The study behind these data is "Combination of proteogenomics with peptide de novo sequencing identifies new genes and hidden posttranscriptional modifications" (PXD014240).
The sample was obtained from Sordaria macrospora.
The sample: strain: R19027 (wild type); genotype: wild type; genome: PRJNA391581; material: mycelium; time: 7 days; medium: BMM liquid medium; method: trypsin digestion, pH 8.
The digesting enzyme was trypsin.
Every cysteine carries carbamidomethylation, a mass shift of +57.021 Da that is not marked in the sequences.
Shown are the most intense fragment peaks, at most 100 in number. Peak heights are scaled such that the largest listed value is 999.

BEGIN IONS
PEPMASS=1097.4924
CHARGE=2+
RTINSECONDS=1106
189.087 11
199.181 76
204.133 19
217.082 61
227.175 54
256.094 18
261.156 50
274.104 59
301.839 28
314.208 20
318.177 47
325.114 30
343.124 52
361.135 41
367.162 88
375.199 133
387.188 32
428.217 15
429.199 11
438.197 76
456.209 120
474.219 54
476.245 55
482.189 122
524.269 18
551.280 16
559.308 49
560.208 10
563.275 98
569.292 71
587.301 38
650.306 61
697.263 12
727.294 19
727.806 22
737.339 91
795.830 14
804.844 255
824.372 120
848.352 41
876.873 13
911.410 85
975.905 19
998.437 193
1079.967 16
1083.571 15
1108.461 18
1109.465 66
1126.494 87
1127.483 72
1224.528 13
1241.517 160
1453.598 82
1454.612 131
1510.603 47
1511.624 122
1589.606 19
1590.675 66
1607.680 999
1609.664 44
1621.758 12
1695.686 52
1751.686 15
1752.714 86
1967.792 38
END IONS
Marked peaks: 204.133 is y2 +GK | 261.156 is y3 +G | 318.177 is y4 +G | 375.199 is y5 +G | 476.245 is y6 +T | 563.275 is y7 +S | 650.306 is y8 +S | 737.339 is y9 +S | 824.372 is y10 +S | 911.410 is y11 +S | 998.437 is y12 +S | 1126.494 is y13 +Q | 1241.517 is y14 +D | 1453.598 is y16 +PD | 727.294 is y16^2 | 1510.603 is y17 +G | 1607.680 is y18 +P | 1967.792 is y22 | 227.175 is b2 +LI | 314.208 is b3 +S | 587.301 is b6 +EGS | 1109.465 is y13-NH3 | 1590.675 is y18-NH3 | 795.830 is y18-NH3^2 | 975.905 is y22-NH3^2 | 569.292 is b6-H2O | 199.181 is a2 | 559.308 is a6 | 189.087 is int ST | 217.082 is int SE | 256.094 is int SEG-H2O | 274.104 is int SEG | 361.135 is int SEGS | 367.162 is int PGPD | 387.188 is int ISEG | 482.189 is int PGPDD | 1454.612 is y16 iso1
Top candidate: LISEGSPGPDDQSSSSSSTGGGGK
Probability: 0.99
Molecular formula: C86H140N26O41
Monoisotopic mass: 2192.9669 Da
Mass error: +1.5 ppm
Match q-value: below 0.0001
Source protein: Uncharacterized protein (SMACR_05741, A0A8S8ZQ24)
Location: 414-437
Neutral mass: 2192.970 Da
Order not shown by the fragments: E4-S6, P9-D10, G23-K24